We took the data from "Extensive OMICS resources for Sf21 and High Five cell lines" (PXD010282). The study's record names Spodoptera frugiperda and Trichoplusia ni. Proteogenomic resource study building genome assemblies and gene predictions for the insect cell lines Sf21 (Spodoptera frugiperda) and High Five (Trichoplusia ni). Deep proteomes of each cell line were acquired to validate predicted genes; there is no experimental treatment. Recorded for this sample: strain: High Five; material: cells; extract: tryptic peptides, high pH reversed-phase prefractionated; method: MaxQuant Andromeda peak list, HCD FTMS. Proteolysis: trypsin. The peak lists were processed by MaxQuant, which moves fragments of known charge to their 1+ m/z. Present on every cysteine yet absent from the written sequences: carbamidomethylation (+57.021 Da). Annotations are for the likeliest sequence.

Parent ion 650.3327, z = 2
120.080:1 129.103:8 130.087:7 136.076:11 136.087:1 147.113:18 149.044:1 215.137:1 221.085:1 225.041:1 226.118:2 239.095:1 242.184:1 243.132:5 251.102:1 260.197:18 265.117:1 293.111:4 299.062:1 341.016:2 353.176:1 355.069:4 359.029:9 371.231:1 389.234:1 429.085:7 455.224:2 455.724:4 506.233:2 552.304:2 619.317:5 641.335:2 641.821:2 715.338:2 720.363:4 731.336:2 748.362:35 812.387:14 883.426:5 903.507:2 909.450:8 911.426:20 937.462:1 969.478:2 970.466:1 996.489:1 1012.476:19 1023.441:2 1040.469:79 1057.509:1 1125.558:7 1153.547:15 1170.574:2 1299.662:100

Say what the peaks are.
y1 +K (147.113); y2 +I (260.197); y3 +E (389.234); y4 +Y (552.304); b4 (506.233); b5 +L (619.317); b6 +E (748.362); b7 +Y (911.426); b8 +E (1040.469); b9 +I (1153.547); y1-H2O (129.103); y1-NH3 (130.087); y2-H2O (242.184); y3-H2O (371.231); y9-H2O (1125.558); b6-NH3 (731.336); b8-NH3 (1023.441); a6 (720.363); a7 (883.426); a8 (1012.476); p-H2O^2 (641.335); p-NH3^2 (641.821); p (1299.662); internal-LE-CO (215.137); internal-LE (243.132); internal-EY-CO (265.117); internal-EY (293.111); immonium Y (136.076)

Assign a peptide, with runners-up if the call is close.
RGEYLEYEIK - high, 99%

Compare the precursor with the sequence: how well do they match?
m/z (calc) = 650.3326; error = +0.1 ppm.